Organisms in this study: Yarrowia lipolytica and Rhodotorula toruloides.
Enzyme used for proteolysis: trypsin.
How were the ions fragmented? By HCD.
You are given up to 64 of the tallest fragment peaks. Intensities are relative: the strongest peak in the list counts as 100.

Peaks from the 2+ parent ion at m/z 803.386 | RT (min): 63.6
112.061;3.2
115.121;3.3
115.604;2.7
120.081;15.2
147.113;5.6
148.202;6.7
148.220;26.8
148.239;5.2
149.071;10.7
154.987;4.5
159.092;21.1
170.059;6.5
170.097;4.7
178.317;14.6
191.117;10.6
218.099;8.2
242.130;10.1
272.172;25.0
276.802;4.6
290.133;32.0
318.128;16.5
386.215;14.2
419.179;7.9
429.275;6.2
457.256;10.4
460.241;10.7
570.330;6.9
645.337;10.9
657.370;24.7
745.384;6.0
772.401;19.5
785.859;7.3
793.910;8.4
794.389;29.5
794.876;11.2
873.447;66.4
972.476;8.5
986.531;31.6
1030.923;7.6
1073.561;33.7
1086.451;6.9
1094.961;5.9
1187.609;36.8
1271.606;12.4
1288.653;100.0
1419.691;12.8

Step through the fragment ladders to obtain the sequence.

The precursor m/z of 803.386 at charge 2+ translates to a neutral mass of 1604.757 Da.

With water plus a proton (19.018) as the starting point, the y ladder from the C-terminus reads:
y2 272.172: +253.154 = maybe P + R; order not shown
y3 386.215: +114.043 = N
y4 457.256: +71.041 = A
y5 570.330: +113.074 = L/I
y6 657.370: +87.040 = S
y7 772.401: +115.031 = D
y8 873.447: +101.046 = T
y9 986.531: +113.084 = L/I
y10 1073.561: +87.030 = S
y11 1187.609: +114.048 = N
y12 1288.653: +101.044 = T
y13 1419.691: +131.038 = M
From the final y ion to the whole peptide (MH+): 186.07 = W

b series, reading in from the N-terminus, initial value a proton (1.007):
b2 318.128: +317.121 = maybe M + W; order not shown
b3 419.179: +101.051 = T

Result: WMTNSLTDSLAN<gap 253.154>, incomplete where a mass is shown. Read L as L or I.

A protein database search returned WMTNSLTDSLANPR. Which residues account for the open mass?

253.154 = PR (calculated 253.154)
Calculated mass 1604.762 Da; observed 1604.757 Da.

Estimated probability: 0.99
Assignments:
- 159.092: immonium W
- 272.172: y2
- 290.133: a2
- 318.128: b2
- 386.215: y3
- 419.179: b3
- 457.256: y4
- 570.330: y5
- 657.370: y6
- 772.401: y7
- 794.389: precursor-H2O++
- 794.876: precursor-NH3++
- 873.447: y8
- 986.531: y9
- 1073.561: y10
- 1187.609: y11
- 1288.653: y12
- 1419.691: y13